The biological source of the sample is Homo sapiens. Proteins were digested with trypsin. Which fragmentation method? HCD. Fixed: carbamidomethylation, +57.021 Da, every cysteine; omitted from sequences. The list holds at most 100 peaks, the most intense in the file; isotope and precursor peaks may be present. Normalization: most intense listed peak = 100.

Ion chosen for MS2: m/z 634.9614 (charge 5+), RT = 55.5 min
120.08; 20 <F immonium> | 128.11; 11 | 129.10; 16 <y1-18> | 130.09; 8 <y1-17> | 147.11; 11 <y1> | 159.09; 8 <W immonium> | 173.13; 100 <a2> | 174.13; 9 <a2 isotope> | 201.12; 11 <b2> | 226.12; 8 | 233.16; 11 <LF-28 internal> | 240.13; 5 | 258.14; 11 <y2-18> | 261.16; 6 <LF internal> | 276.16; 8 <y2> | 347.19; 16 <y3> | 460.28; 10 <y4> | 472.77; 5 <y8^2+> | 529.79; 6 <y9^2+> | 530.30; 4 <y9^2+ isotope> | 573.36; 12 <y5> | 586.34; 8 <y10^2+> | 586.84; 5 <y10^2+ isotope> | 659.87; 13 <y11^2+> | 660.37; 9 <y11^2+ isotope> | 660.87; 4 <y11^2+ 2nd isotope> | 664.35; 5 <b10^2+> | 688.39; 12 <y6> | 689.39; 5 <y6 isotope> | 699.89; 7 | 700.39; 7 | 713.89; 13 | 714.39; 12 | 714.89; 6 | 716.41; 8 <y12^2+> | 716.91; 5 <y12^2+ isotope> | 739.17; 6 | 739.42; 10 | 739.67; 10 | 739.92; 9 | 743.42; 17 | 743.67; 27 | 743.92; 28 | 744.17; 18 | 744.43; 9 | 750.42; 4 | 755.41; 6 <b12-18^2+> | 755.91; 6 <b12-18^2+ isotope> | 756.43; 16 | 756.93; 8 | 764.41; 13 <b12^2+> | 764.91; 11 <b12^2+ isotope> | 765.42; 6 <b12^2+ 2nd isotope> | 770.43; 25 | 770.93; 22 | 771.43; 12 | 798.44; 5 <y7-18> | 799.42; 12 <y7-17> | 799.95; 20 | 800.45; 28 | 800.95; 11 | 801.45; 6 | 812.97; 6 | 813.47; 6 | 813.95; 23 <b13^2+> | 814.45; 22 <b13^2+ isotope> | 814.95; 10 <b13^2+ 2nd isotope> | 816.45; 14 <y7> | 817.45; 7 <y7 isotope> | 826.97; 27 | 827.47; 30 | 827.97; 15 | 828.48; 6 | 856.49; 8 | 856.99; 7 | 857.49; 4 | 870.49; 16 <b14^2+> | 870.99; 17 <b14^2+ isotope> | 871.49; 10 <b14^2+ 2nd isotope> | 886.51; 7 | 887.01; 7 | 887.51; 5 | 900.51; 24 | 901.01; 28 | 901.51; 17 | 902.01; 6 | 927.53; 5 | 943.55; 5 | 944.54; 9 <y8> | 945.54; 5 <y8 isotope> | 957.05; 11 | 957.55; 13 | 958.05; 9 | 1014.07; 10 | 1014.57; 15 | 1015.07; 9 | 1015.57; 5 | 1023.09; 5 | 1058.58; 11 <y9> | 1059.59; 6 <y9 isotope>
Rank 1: SIWNNRWLRTISVILFLNKQDLLAEK
Conf.: confident, 99%
Modifications: none; Elemental formula: C147H236N40O38; Calculated monoisotopic mass: 3169.7764 Da; Explained intensity: 46%; Bond coverage: 16 of 25; Protein: Guanine nucleotide-binding protein G(s) subunit alpha isoforms short (GNAS, P63092); Protein positions: 275-300; Observed mass: 3169.771 Da; Stretches of unproven order: S1-I2, W3-T10, I11-S12